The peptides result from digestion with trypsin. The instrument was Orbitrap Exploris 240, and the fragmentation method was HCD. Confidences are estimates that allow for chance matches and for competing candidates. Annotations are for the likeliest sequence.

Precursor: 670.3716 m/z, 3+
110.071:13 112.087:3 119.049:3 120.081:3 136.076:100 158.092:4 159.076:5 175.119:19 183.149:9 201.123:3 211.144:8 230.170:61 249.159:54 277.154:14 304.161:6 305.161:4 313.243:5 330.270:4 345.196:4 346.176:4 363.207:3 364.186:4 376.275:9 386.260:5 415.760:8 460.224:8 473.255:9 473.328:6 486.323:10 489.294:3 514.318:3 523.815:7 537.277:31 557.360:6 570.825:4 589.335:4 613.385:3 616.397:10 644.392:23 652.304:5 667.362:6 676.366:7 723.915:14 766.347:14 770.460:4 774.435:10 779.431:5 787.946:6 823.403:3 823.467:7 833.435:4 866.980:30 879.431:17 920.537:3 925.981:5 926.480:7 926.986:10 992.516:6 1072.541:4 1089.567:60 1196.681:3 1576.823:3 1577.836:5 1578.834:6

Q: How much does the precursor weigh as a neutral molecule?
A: 2008.093 Da, which is the difference m/z − 1.00728 multiplied by 3.

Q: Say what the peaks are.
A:
112.087	imm(R-NH3)
120.081	imm(F)
136.076	imm(Y)
158.092	y1-NH3
159.076	int(SA)
175.119	y1
183.149	int(PL-CO)
201.123	int(LS)
211.144	int(PL)
230.170	intact tag
249.159	a2
277.154	b2
305.161	y2-NH3
346.176	b3-H2O
364.186	b3
486.323	int(QK[+229.1629])
537.277	y4
557.360	int(AQK[+229.1629])
644.392	int(SAQK[+229.1629])
652.304	y5
723.915	y10^2
766.347	y6
779.431	y11-NH3^2
787.946	y11^2
823.467	y12^2
866.980	y13^2
879.431	y7
920.537	b6
992.516	y8
1072.541	y9-NH3
1089.567	y9

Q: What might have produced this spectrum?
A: YLSAQK[+229.1629]PLLNDSQFR
P(correct): 99%
Other candidates: none

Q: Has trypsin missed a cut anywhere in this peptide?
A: Zero missed sites.

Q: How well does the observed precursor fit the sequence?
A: The mass error is -0.7 ppm, as the calculated m/z is 670.3721.

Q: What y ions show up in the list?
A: y1, y4, y5, y6, y7, y8, y9, y10, y11, y12 and y13.